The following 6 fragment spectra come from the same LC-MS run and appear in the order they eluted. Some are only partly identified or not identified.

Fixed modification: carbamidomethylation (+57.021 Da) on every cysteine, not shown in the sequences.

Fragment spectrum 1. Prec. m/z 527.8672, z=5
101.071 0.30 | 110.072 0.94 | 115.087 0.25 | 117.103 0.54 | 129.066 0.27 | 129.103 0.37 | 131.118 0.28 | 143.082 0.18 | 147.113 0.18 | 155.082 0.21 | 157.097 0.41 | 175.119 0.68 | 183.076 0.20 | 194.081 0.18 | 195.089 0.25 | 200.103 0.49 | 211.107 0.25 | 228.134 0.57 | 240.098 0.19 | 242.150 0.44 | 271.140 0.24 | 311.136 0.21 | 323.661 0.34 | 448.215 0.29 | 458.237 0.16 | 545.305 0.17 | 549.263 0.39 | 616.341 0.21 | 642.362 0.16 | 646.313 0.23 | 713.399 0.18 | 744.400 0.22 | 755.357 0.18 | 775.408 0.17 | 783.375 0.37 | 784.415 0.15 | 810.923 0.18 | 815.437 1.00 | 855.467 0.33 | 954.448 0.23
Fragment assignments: Imm-Q (101.071), Imm-H (110.072), y1 (175.119), b2-NH3 (211.107), b2 (228.134), internal-QAA (271.140), y6²⁺ (323.661), y4 (448.215), y5 (549.263), y6 (646.313), y14²⁺ (775.408), y7 (783.375), y15²⁺ (810.923)
Top candidate: VQQAAADHGHAAILTRPDHPTGTDR
Est. probability: 0.90
Precursor mass error: -0.6 ppm
Cleavages seen: 8 of 24
Residues whose order the peaks leave open: V1-Q2, Q3-H10, A12-D18, G22-D24

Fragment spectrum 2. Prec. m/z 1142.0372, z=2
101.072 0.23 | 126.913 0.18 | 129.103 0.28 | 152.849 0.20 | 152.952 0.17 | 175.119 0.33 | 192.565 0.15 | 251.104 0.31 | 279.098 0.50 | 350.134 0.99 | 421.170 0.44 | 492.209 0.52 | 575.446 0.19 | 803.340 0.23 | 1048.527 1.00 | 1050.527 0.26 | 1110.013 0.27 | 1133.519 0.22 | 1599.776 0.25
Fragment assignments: Imm-Q (101.072), y1-H2O (129.103), a2 (251.104), b2 (279.098), b3 (350.134), b4 (421.170), b5 (492.209), precursor-NH3²⁺ (1133.519)
Top candidate: DYAAAQGVSEKDALQQGM(+15.99)QEK
Est. probability: 0.90
Precursor mass error: +5.0 ppm
Cleavages seen: 4 of 20
Residues whose order the peaks leave open: D1-Y2, Q6-K21

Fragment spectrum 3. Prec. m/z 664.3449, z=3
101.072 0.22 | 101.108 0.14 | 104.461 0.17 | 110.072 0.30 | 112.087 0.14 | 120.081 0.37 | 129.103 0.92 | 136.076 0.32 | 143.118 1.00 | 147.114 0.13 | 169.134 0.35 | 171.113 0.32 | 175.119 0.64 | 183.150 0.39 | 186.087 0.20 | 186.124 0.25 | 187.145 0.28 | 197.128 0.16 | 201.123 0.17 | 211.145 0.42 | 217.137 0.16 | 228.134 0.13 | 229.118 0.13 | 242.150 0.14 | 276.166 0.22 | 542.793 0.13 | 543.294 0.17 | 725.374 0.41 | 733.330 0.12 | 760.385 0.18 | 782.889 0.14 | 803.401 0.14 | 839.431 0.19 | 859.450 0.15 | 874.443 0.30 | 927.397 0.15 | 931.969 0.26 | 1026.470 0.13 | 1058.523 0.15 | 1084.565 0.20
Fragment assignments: Imm-Q (101.072), a1 (101.108), Imm-R-NH3 (112.087), Imm-F (120.081), y1 (175.119), b2 (186.124), internal-GVA (228.134), y13²⁺ (725.374), y14²⁺ (782.889), y15²⁺ (839.431), y17²⁺ (931.969), y9-NH3 (1058.523)
Top candidate: KGQLDGVAFSGTEQELRR
Est. probability: 0.90
Precursor mass error: -5.2 ppm
Cleavages seen: 6 of 17
Residues whose order the peaks leave open: G6-R17

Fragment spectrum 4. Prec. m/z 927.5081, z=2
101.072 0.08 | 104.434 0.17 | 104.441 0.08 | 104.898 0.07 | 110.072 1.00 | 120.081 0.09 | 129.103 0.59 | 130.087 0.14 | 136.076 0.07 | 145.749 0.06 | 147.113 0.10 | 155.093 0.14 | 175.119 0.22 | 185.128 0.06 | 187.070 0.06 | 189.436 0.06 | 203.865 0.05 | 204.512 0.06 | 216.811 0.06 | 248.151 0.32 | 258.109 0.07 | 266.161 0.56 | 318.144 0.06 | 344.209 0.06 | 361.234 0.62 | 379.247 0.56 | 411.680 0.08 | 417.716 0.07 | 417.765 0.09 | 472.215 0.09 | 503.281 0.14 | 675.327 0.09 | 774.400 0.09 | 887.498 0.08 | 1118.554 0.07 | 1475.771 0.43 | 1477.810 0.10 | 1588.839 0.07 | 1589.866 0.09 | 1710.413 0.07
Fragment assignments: Imm-H (110.072), y1-H2O (129.103), y1-NH3 (130.087), Imm-Y (136.076), y1 (147.113), internal-GE (187.070), b2-H2O (248.151), internal-GEA (258.109), b2 (266.161), internal-PYG (318.144), b3-H2O (361.234), b3 (379.247), y5 (503.281), y7 (675.327), y8 (774.400), y15 (1475.771), y16 (1588.839)
Top candidate: HKIPYGATVLVGDGEAVK
Est. probability: 0.90
Precursor mass error: -1.6 ppm
Cleavages seen: 6 of 17
Residues whose order the peaks leave open: H1-K2, P4-L10, G12-D13, G14-V17

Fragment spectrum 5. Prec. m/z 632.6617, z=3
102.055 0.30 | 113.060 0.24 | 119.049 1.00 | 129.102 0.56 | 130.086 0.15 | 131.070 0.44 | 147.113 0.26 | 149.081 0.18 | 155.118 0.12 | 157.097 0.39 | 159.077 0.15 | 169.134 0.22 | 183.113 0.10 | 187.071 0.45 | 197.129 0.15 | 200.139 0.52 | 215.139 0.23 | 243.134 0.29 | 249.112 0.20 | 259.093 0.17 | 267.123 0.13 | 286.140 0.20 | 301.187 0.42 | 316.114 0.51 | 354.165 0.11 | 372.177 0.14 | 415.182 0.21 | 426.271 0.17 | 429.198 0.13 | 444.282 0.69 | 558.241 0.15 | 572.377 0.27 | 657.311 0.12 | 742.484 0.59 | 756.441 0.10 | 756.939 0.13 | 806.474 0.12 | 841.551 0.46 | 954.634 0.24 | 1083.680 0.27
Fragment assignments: Imm-E (102.055), y1-H2O (129.102), y1-NH3 (130.086), y1 (147.113), a2 (200.139), y3 (301.187)
Top candidate: NIPVGTTIHCIEM(+15.99)IPGK
Est. probability: 0.60

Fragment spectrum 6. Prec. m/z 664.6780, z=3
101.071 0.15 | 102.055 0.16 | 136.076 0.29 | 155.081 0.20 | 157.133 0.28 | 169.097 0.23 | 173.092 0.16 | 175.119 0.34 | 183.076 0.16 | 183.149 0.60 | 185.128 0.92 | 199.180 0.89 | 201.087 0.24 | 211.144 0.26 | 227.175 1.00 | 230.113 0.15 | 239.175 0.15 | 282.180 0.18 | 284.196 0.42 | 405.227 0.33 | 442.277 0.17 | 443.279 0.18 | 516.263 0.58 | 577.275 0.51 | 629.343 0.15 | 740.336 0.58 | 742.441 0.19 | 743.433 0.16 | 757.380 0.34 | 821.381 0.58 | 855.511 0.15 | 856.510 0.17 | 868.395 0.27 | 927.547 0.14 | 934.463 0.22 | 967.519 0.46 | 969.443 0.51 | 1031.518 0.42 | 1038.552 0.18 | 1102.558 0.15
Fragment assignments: Imm-Q (101.071), Imm-Y (136.076), a2 (157.133), y1 (175.119), b2 (185.128), b3 (284.196), y3 (405.227), y5 (577.275), y6 (740.336), y7 (868.395), y8 (969.443)
Top candidate: IAVVGPTTGQVTQYGDMVR
Est. probability: 0.90
Precursor mass error: -1.2 ppm
Cleavages seen: 8 of 18
Residues whose order the peaks leave open: I1-A2, V4-V11, G15-D16, M17-V18
Probable second peptide in the scan: LLAPIAM(+15.99)EEGLR, 2+, precursor 664.86. Ions: b2 (227.175), y7 (821.381), y8 (934.463), y9 (1031.518), y10 (1102.558)

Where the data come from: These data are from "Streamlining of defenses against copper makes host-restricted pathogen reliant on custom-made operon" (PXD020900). The material is from Bordetella bronchiseptica. The study examines how Bordetella species cope with copper excess. Bacteria grown in Stainer-Scholte medium with or without 2 mM CuSO4 were analysed by shotgun proteomics of soluble and insoluble fractions to find copper-induced proteins. Sample details: material: cells; medium: Stainer-Scholte medium. The protein sample was treated with trypsin for digestion. The instrument in this experiment was Q Exactive.